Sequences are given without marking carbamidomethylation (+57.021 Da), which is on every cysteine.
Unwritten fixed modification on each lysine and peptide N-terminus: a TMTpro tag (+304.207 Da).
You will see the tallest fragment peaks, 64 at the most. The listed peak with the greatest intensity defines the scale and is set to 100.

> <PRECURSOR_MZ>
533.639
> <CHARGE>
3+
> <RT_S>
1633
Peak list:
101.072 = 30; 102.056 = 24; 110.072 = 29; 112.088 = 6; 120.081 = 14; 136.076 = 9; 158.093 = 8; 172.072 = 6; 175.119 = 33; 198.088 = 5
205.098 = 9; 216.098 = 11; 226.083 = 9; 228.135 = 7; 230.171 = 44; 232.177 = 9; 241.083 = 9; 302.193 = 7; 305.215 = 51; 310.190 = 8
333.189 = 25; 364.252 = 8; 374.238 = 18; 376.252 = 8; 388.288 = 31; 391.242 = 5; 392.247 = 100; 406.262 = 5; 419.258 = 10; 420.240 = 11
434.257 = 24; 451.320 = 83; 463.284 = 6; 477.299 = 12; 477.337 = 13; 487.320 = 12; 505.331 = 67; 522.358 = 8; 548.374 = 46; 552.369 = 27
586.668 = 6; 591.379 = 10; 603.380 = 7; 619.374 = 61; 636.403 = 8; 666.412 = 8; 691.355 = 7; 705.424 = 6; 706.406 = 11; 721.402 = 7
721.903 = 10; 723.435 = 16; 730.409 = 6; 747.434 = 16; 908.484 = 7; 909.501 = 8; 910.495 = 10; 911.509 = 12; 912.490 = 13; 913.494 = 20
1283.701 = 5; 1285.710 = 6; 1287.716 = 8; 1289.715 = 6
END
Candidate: SLNQEGNTK
Certainty: confident, 99%
Mods: only the fixed ones
Elemental formula: C55[13C]14H117N15[15N]4O23
Theoretical neutral mass: 1597.8921 Da
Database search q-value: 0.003
Residues whose order the peaks leave open: none
Explained peaks:
b1	392.247
y1	451.320
b2	505.331
b3	619.374
cleaved tag	305.215
immonium Q	101.072
y2	552.369
immonium E	102.056
y4	723.435
b4	747.434
a2	477.337
b2-H2O	487.320
y4-NH3	706.406
a3	591.379
a1	364.252
y3	666.412
y4-H2O	705.424
b4-NH3	730.409

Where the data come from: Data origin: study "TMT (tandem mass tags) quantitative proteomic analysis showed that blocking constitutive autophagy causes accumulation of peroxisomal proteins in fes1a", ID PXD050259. The material is from Arabidopsis thaliana. Recorded for this sample: material: seedlings; medium: MS solid medium. The digest was prepared with trypsin. Spectra were recorded on Q Exactive HF using HCD fragmentation.